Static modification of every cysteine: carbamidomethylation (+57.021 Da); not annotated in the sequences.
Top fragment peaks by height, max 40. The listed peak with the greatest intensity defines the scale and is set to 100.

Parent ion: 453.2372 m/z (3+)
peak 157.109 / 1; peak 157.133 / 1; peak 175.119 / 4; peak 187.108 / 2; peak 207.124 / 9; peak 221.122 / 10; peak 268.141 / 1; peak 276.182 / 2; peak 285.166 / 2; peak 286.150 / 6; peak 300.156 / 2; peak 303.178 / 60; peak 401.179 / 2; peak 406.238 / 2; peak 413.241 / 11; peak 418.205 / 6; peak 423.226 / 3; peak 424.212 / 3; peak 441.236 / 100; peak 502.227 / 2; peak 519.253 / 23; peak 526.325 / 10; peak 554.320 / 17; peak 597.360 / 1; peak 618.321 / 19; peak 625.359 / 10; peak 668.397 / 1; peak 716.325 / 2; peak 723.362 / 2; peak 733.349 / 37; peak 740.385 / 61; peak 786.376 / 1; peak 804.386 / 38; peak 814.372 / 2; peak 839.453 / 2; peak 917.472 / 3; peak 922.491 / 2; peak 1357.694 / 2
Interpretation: RFHIADVTDQR 99%
Calculated monoisotopic mass: 1356.6898 Da
Bonds covered: 8 of 10
Protein's organism: Trichoplusia ni
Precursor neutral mass: 1356.690 Da
Ions assigned: y1 175.119, y2 303.178, y3 418.205, y4 519.253, y5 618.321, y6 733.349, y7 804.386, y8 917.472, b3 441.236, b3^2 221.122, b4 554.320, b5 625.359, b6 740.385, b7 839.453, y1-H2O 157.109, y2-H2O 285.166, y2-NH3 286.150, y3-NH3 401.179, y4-NH3 502.227, y6-NH3 716.325, y7-H2O 786.376, b3-H2O 423.226, b3-NH3 424.212, b6-NH3 723.362, b8-H2O 922.491, a2 276.182, a3 413.241, a4 526.325, a5 597.360, parent 1357.694, IAD internal 300.156

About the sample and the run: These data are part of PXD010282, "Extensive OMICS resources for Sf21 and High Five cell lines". The study's record names Spodoptera frugiperda and Trichoplusia ni. The sample: strain: High Five; material: cells; extract: tryptic peptides, high pH reversed-phase prefractionated; method: MaxQuant Andromeda peak list, HCD FTMS. Cleavage enzyme: trypsin. Multiply charged fragments may be listed at their singly charged m/z, since the data were charge-deconvoluted.